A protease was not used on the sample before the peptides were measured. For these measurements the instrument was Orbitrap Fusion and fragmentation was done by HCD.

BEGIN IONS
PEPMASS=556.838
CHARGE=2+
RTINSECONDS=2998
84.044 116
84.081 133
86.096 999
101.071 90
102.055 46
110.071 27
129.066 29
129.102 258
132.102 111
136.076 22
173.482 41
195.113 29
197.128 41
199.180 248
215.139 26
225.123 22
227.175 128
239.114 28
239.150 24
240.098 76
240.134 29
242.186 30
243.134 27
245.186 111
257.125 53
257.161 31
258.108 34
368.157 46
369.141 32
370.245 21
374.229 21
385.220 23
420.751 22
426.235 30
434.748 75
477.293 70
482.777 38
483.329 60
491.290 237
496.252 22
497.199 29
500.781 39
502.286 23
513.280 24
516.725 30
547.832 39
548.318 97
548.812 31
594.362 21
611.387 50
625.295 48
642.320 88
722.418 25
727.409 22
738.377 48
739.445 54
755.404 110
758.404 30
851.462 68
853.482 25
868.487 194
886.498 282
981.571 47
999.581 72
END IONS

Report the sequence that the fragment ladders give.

The uncharged mass of the precursor at m/z 556.838 (2+) is 1111.661 Da.

Beginning at water plus a proton (19.018), read the y ions from the C-terminus:
y1 132.102: +113.084 = L/I
y2 245.186: +113.084 = L/I
y3 374.229: +129.043 = E
y4 502.286: +128.057 = Q
y6 758.404: +256.118 = a mass that would fit Q + Q
y7 886.498: +128.094 = K
y8 999.581: +113.083 = L/I
Step from the last y ion to MH+: 113.09 = L/I

With a proton (1.007) as the starting point, the b ladder from the N-terminus reads:
b2 227.175: +226.168 = a mass that would fit L/I + L/I
b4 483.329: +256.154 = a mass that would fit K + Q
b5 611.387: +128.058 = Q
b6 739.445: +128.058 = Q
b7 868.487: +129.042 = E
b8 981.571: +113.084 = L/I
Remainder from the last b ion to MH+ minus water: 113.09 = L/I

Between the cleavages of b 483.329 and y 758.404, by the precursor mass: 128.06 = Q

The matched sequence, ILKQQQELL, has a theoretical mass of 1111.660 Da. These steps cannot tell L from I.

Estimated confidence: very strong
Peak assignments:
84.044	imm. E-H2O
84.081	imm. K-NH3
86.096	imm. L/I
101.071	imm. Q
102.055	imm. E
132.102	y1
199.180	a2
215.139	int(EL-CO)
225.123	int(EL-H2O)
227.175	b2
240.098	int(QE-H2O)
242.186	int(LK)
243.134	int(EL)
245.186	y2
257.125	int(QQ)
257.161	int(KQ)
258.108	int(QE)
370.245	int(LKQ)
374.229	y3
385.220	int(KQQ)
426.235	b7-NH3 2+
434.748	b7 2+
482.777	b8-NH3 2+
483.329	b4
491.290	b8 2+
502.286	y4
513.280	int(KQQQ)
547.832	parent-H2O 2+
548.318	parent-NH3 2+
594.362	b5-NH3
611.387	b5
722.418	b6-NH3
739.445	b6
758.404	y6
851.462	b7-NH3
868.487	b7
886.498	y7
981.571	b8
999.581	y8